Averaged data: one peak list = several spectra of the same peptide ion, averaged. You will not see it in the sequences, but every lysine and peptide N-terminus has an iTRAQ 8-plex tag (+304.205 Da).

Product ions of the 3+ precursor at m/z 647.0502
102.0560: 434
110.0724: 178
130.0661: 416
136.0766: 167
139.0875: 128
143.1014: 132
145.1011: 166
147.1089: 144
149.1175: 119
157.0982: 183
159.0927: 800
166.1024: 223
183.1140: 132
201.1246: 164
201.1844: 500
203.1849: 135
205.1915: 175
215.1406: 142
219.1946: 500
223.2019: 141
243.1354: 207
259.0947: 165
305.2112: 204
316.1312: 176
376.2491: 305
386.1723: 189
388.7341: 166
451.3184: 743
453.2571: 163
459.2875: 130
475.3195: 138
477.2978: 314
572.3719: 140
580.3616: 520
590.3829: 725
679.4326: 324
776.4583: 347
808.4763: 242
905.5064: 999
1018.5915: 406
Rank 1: ATIWELLEVEK
Confidence: very high
Mods: only the fixed ones | Monoisotopic mass: 1938.1287 Da | Explained intensity: 62% | Cleavages seen: 10 of 10 | Protein match: Methionine synthase (metH, P13009) | Protein's organism: Escherichia coli
Matched peaks: y1 = 451.32 | y2 = 580.36 | y3 = 679.43 | y4 = 808.48 | b1 = 376.25 | b2 = 477.30 | b3 = 590.38 | b4 = 776.46 | b5 = 905.51 | b6 = 1018.59 | b2-H2O = 459.29 | b3-H2O = 572.37 | internal TI = 215.14 | internal EL = 243.14 | internal WE = 316.13 | E immonium = 102.06 | W immonium = 159.09 | whole tag = 305.21

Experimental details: The biological material was derived from Escherichia coli. Fragmentation type: HCD.